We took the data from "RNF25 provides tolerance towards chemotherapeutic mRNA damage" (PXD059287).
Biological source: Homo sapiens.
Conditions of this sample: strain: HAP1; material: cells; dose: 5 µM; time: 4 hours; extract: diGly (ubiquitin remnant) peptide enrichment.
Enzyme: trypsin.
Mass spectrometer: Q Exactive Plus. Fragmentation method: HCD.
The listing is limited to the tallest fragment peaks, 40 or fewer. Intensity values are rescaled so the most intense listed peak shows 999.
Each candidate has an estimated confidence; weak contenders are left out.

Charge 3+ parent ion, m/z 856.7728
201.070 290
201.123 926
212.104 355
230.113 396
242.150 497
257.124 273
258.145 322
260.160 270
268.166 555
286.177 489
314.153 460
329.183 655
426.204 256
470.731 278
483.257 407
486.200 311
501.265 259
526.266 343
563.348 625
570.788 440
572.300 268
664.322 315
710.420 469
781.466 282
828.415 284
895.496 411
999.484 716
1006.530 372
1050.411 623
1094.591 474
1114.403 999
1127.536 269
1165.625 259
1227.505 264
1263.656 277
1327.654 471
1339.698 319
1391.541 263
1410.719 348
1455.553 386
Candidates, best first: {"TVQTAAANAASTAASSAAQNAFK[Label:2H(4)]GNQI": "secure"}
Mods: a SILAC label on K23
Chemical formula: C106H170[2H]4N34O40
Theoretical neutral mass: 2567.2878 Da
Precursor error: +3.4 ppm
Intensity explained: 48%
Bond coverage: 13 of 26
Protein: Secretory carrier-associated membrane protein 1 (SCAMP1, O15126)
Location: 312-338
Neutral mass: 2567.297 Da
Stretches of unproven order: T1-V2, T4-A5, A7-A9, A10-A13, A18-Q19, N20-A21, K23-N25, Q26-I27
Matched peaks:
201.123  b2
329.183  b3
563.348  y5
242.150  y2-H2O
1094.591  y10
710.420  y6
895.496  y8
483.257  b5-H2O
230.113  internal-AAS
1006.530  y9-NH3
212.104  internal-AAS-H2O
1410.719  y14
1339.698  y13
828.415  b9
257.124  internal-AAN
260.160  y2
572.300  b6
501.265  b5
1165.625  y11